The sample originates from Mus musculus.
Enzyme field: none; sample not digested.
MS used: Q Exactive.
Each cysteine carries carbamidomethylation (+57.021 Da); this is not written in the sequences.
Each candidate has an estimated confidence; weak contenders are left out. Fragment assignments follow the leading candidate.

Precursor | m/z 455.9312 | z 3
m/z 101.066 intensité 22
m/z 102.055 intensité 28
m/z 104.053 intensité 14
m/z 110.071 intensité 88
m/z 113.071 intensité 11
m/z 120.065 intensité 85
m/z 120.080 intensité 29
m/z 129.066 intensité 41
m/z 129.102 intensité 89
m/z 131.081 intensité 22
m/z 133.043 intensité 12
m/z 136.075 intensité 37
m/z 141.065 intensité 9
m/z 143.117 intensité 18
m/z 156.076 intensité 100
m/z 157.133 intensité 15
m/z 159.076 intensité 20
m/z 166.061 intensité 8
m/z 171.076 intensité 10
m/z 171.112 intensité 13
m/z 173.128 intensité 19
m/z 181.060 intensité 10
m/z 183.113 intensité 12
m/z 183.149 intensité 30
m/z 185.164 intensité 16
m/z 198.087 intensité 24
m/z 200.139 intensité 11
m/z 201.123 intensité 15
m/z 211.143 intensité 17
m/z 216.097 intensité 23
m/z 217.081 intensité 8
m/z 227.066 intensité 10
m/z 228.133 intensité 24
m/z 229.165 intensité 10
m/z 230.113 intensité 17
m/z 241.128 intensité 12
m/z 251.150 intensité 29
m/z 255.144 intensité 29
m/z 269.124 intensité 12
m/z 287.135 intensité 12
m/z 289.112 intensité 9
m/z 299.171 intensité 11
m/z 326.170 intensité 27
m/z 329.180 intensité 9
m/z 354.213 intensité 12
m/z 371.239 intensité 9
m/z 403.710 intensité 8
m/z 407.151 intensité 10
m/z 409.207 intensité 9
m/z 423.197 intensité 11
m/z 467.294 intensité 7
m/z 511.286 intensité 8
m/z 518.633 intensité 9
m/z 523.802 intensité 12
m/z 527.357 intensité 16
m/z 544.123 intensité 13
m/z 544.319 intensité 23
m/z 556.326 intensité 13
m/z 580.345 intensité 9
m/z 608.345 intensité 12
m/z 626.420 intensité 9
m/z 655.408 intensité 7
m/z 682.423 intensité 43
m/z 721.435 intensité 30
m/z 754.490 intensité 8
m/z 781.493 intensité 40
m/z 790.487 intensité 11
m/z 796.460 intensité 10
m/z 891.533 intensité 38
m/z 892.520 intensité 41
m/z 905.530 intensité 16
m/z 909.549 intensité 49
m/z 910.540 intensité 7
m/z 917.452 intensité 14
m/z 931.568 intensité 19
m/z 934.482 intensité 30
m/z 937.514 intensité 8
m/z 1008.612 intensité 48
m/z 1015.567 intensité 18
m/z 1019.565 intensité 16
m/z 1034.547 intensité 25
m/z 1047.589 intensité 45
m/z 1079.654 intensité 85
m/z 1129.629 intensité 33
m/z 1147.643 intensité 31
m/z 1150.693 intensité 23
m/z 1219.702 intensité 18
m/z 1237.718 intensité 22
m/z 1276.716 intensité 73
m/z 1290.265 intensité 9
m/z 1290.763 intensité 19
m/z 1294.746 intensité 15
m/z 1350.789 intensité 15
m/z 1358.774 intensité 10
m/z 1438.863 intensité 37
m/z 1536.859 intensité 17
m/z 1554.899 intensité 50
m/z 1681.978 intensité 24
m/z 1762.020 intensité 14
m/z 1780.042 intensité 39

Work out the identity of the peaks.
- 156.076: y1
- 110.071: imm. H
- 1079.654: y10
- 909.549: y8
- 1008.612: y9
- 682.423: y6
- 129.066: b2
- 892.520: y8-NH3
- 781.493: y7
- 891.533: y8-H2O
- 255.144: y2
- 198.087: b3-H2O
- 216.097: b3
- 1150.693: y11
- 1237.718: y12
- 1219.702: y12-H2O
- 230.113: internal-SAA
- 1294.746: y13
- 556.326: b12++
- 354.213: y3
- 269.124: b4-H2O
- 287.135: b4
- 299.171: internal-AVQ
- 329.180: internal-SAAV
- 467.294: y4

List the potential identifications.
AGSAAVQVSKLVVH
Estimated probability: 99%

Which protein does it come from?
Chymotrypsin-like elastase family member 2A (Cela2a, P05208), residues 97 to 110.

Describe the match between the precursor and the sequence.
Since the calculated m/z is 455.9331, the error works out to -4.3 ppm.